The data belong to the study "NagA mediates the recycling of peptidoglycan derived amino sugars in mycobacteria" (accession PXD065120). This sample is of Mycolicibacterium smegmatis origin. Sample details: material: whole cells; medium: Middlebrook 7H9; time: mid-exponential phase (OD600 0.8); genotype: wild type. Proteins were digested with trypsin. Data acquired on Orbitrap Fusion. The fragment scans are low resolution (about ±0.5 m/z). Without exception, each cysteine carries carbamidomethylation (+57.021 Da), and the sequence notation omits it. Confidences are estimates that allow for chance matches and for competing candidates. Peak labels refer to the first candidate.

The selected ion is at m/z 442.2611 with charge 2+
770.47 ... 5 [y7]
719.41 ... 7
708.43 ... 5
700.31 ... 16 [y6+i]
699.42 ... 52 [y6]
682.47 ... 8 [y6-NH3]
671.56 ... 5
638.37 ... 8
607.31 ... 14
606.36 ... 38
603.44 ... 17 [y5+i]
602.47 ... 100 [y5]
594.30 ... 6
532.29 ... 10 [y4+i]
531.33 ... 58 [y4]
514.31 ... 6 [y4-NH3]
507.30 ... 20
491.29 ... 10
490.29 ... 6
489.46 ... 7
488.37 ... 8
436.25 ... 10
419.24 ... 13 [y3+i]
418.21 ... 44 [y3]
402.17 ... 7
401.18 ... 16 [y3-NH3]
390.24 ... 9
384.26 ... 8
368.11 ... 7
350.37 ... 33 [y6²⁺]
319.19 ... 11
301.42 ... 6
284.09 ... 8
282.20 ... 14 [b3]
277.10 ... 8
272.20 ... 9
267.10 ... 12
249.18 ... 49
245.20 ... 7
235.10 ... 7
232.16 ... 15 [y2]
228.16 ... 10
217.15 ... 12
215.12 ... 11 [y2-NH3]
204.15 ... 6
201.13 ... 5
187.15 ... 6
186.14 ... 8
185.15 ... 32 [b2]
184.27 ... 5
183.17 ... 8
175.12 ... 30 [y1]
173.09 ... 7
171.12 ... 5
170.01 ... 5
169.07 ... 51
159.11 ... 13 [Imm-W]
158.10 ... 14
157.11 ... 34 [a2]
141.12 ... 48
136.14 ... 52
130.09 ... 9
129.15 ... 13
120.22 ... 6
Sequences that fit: {"IAPAIWGR": "very high"}
Modified residues: none | Elemental formula: C42H66N12O9 | Calculated mass: 882.5076 Da | Error: +0.1 ppm | Share of listed intensity explained: 49% | Bond coverage: 7 of 7 | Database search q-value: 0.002 | Protein: Xylulose kinase (xylB, I7G1I7) | Residues: 396-403 | Neutral mass: 882.508 Da | Stretches of unproven order: none